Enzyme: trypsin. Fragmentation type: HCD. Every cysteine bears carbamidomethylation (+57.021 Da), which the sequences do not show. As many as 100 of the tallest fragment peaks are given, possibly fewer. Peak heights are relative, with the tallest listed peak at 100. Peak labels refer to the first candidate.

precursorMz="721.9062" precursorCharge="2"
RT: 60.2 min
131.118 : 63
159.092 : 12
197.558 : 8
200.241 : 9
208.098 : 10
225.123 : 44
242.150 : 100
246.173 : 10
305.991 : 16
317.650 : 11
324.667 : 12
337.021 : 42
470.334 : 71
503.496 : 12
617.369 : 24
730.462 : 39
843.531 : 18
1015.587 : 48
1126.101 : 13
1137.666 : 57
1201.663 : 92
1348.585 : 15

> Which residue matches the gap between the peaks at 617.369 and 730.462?
The step is 113.093; leucine or isoleucine (L/I) has residue mass 113.084 and matches it.

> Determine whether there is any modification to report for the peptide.
Yes: oxidation on M8.

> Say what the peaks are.
  470.33 y4
  617.37 y5 +M(ox)
  730.46 y6 +L
  843.53 y7 +I
  1015.59 y9 +GD
  1201.66 y10 +W
  242.15 b2 +LQ
  1137.67 y10-CH4SO
  225.12 b2-NH3
  159.09 imm(W)

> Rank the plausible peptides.
LQWGDILM(ox)PLLK (0.99)

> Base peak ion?
The peak at m/z 242.150 is b2: the first 2 residues (LQ), charge 1+.